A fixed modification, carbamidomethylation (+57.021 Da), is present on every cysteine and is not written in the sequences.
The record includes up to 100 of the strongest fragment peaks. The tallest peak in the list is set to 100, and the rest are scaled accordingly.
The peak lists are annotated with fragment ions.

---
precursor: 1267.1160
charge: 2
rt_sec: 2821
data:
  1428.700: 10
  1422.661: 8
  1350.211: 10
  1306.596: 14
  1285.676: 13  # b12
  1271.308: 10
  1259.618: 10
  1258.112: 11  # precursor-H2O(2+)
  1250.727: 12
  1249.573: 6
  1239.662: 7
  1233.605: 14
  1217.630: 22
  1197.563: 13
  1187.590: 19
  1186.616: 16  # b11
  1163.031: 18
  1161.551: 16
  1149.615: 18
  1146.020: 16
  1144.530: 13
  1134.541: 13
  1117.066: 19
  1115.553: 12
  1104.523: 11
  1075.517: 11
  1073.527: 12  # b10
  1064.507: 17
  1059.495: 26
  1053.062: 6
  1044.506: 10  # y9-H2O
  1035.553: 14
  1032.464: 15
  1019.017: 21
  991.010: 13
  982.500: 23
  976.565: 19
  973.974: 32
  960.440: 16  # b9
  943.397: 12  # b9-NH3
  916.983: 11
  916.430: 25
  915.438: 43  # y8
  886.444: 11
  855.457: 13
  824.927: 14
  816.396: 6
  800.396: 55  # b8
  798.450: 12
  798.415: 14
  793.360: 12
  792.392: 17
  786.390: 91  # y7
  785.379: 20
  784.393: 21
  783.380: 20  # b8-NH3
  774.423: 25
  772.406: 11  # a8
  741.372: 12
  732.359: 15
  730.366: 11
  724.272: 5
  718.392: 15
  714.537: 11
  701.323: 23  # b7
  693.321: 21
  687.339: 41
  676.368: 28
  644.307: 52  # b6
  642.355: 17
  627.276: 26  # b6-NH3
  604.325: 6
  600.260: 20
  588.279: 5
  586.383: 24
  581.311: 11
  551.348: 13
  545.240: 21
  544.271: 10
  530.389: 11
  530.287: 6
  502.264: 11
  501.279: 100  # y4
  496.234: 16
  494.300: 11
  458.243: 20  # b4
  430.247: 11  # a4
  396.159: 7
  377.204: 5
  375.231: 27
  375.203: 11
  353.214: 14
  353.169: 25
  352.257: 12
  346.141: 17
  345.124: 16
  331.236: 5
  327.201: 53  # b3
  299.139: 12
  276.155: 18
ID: VLNMADGVCLLVDAFEGPMPQTR, probability 0.99
Modified residues: only the fixed ones
Monoisotopic mass: 2532.2175 Da
Observed mass: 2532.217 Da
Residues the ladder does not order: V1-N3, A5-D6, D13-F15, G17-M19, P20-R23

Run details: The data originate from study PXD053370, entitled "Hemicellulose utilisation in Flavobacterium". Biological source: Flavobacterium sp. F52. Sample conditions: strain: DSM2064 (UW101); material: whole cells; medium: minimal A medium with xyloglucan. Peptides were produced with trypsin as the protease. The instrument in this experiment was Orbitrap Fusion.